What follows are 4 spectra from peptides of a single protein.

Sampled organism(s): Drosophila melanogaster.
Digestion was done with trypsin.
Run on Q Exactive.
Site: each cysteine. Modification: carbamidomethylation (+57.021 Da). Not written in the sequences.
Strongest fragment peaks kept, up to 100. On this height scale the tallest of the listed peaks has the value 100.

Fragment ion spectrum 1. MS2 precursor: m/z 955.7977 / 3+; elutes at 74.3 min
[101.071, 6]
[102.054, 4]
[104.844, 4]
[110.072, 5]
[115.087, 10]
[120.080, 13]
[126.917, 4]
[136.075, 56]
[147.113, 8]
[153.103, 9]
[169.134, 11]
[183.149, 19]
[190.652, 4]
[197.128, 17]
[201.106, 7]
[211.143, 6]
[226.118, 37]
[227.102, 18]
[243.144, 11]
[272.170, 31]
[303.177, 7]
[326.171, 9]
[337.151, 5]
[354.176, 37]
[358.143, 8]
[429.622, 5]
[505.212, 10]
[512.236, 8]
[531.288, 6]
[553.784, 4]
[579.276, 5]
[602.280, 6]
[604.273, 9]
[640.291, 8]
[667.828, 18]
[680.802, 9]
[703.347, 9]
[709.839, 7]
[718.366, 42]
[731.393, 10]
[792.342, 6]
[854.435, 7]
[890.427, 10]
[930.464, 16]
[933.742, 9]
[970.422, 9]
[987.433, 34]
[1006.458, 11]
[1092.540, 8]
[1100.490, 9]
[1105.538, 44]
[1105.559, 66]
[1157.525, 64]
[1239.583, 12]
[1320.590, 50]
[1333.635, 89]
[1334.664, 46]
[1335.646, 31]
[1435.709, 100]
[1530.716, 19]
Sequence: VPEMFVDSTPQQAPVFTTHLQSYDK
How sure: very strong, 99%
Fragment assignments:
ion	m/z
y1 +K	147.113
y4 +SYD	512.236
y5 +Q	640.291
y7 +HL	890.427
y9 +TT	1092.540
y10 +F	1239.583
y12 +PV	1435.709
y12(2+)	718.366
y16(2+)	930.464
b2 +VP	197.128
b3 +E	326.171
b5 +MF	604.273
b6 +V	703.347
b9 +DST	1006.458
y12-NH3(2+)	709.839
a2	169.134
int(PQQ)	354.176
int(PEM)	358.143
int(PEMF)	505.212
imm Q	101.071
imm E	102.054
imm H	110.072
imm F	120.080
imm Y	136.075

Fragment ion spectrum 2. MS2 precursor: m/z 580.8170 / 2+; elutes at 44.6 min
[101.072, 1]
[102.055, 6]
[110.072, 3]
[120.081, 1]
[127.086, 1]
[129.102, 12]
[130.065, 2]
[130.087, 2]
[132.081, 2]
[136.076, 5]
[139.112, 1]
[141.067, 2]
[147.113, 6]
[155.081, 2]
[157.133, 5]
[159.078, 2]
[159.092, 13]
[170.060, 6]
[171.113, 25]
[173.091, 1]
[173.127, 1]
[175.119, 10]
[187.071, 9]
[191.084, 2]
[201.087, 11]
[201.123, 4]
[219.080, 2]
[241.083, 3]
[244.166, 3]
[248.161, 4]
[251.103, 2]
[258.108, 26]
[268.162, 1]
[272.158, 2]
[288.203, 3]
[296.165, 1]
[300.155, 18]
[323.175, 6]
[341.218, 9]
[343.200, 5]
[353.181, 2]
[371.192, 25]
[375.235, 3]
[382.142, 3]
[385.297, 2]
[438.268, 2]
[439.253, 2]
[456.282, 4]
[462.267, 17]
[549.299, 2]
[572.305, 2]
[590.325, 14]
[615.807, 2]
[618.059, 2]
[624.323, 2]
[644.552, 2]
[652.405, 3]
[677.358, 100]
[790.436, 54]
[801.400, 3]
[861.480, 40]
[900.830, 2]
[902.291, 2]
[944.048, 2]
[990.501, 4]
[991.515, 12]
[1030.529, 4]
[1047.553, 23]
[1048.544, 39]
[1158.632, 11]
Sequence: IGEAISQSSIR
How sure: very strong, 99%
Fragment assignments:
ion	m/z
y1 +R	175.119
y2 +I	288.203
y3 +S	375.235
y4 +S	462.267
y5 +Q	590.325
y6 +S	677.358
y7 +I	790.436
y8 +A	861.480
b2 +IG	171.113
b3 +E	300.155
b4 +A	371.192
b4-H2O	353.181
a3	272.158
a4	343.200
precursor-NH3(2+)	572.305
int(GE-CO)	159.078
int(EA-CO)	173.091
int(IS-CO)	173.127
int(GE)	187.071
int(EA)	201.087
int(IS)	201.123
int(GEA)	258.108
imm Q	101.072
imm E	102.055

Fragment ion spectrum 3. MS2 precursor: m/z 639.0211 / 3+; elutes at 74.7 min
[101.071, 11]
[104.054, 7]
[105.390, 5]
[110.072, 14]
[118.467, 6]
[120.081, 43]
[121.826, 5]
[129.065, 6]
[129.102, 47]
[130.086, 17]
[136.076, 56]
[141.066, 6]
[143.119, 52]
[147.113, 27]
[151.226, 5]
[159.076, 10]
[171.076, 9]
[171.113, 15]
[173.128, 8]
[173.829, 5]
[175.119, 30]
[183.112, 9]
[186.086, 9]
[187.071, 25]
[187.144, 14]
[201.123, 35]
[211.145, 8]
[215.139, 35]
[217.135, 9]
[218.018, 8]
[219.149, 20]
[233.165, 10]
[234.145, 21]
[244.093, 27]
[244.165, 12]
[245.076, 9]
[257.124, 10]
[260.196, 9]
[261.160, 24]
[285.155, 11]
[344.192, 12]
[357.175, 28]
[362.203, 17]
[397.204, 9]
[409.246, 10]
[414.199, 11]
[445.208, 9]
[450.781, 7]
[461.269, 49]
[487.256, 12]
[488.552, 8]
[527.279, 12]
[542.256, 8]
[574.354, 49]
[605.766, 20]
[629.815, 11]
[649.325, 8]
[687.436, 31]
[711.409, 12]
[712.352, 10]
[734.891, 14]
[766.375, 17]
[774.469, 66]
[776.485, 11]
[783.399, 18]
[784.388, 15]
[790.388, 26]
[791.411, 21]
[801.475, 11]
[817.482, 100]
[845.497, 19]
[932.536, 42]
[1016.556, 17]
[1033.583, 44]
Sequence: AVNELGQAVTSASLIVQSK
How sure: very strong, 99%
Fragment assignments:
ion	m/z
y1 +K	147.113
y2 +S	234.145
y3 +Q	362.203
y4 +V	461.269
y5 +I	574.354
y6 +L	687.436
y7 +S	774.469
y8 +A	845.497
y9 +S	932.536
y10 +T	1033.583
b2 +AV	171.113
b3 +N	285.155
b4 +E	414.199
b5 +L	527.279
b7 +GQ	712.352
b8 +A	783.399
y1-H2O	129.102
y1-NH3	130.086
y3-H2O	344.192
y10-NH3	1016.556
b8-NH3	766.375
a2	143.119
int(GQA)	257.124
int(NEL)	357.175
imm Q	101.071

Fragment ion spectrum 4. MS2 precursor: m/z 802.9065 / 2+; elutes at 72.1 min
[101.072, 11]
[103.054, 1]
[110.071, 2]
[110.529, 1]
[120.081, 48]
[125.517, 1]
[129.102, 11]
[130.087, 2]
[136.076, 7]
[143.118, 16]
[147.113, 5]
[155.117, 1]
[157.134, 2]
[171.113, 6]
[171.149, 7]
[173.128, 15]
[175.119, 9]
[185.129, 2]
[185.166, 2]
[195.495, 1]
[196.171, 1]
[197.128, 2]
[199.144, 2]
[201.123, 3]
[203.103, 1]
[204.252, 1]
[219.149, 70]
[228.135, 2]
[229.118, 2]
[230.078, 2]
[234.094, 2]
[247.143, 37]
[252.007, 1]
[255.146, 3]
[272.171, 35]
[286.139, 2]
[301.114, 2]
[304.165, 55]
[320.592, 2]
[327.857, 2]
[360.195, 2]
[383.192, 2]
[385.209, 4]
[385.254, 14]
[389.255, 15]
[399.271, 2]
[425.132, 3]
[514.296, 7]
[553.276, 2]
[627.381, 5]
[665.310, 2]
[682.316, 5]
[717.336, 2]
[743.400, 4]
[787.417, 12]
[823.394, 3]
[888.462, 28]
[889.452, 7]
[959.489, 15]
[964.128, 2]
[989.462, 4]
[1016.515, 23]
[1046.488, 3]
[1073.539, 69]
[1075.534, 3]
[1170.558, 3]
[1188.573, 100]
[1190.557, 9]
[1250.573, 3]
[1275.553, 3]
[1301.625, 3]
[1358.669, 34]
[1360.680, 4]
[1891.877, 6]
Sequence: FVGIDGGATCLEIPR
How sure: very strong, 99%
Fragment assignments:
ion	m/z
y1 +R	175.119
y2 +P	272.171
y3 +I	385.254
y4 +E	514.296
y5 +L	627.381
y6 +C	787.417
y7 +T	888.462
y8 +A	959.489
y9 +G	1016.515
y10 +G	1073.539
y11 +D	1188.573
y13 +GI	1358.669
b2 +FV	247.143
b3 +G	304.165
y2-NH3	255.146
y11-H2O	1170.558
a2	219.149
int(GI-CO)	143.118
int(GI)	171.113
int(ID-CO)	201.123
int(ID)	229.118
int(DGG)	230.078
int(GID)	286.139
int(DGGA)	301.114
int(VGID)	385.209
imm F	120.081

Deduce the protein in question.
Titin (sls, Q9I7U4).